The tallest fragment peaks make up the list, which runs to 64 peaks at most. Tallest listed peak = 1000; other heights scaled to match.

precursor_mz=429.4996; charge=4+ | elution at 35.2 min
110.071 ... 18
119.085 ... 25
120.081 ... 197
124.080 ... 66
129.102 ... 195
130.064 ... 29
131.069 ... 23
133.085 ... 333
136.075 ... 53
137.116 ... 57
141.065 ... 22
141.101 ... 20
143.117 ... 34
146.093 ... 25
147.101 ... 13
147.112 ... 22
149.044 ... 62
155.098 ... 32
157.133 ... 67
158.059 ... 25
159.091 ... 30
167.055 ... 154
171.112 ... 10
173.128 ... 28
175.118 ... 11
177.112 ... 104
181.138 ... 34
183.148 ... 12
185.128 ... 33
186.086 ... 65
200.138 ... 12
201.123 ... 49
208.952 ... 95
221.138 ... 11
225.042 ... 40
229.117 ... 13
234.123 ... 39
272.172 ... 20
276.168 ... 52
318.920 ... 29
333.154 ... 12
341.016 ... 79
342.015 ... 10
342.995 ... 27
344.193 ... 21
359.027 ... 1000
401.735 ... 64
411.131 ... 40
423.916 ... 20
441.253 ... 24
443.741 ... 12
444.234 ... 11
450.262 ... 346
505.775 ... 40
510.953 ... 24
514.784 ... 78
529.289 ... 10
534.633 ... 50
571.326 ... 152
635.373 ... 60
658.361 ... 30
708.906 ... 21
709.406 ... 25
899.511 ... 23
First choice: IANFKIEPPGLFRGR (confidence 99%)
Modifications: none
Explained intensity: 28%
Cleavages seen: 9 of 14
Protein match: DNA topoisomerase 1 (TOP1, P11387)
Location: 350-364
Organism: Homo sapiens
Residues the ladder does not order: P9-G14
Peak assignments: 120.081 (F immonium), 157.133 (a2), 175.118 (y1), 185.128 (b2), 333.154 (int(ANF)), 401.735 (y7^2+), 423.916 (y11^3+), 450.262 (y8^2+), 505.775 (y9-H2O^2+), 510.953 (y13^3+), 514.784 (y9^2+), 534.633 (y14^3+), 571.326 (y10^2+), 635.373 (y11^2+), 708.906 (y12^2+), 709.406 (y12^2+ M+1), 899.511 (y8)

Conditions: Sample origin: Homo sapiens. Recorded for this sample: material: primary proximal tubular epithelial cells; method: SILAC spike-in (heavy reference), Q Exactive. Fragmentation was carried out by HCD.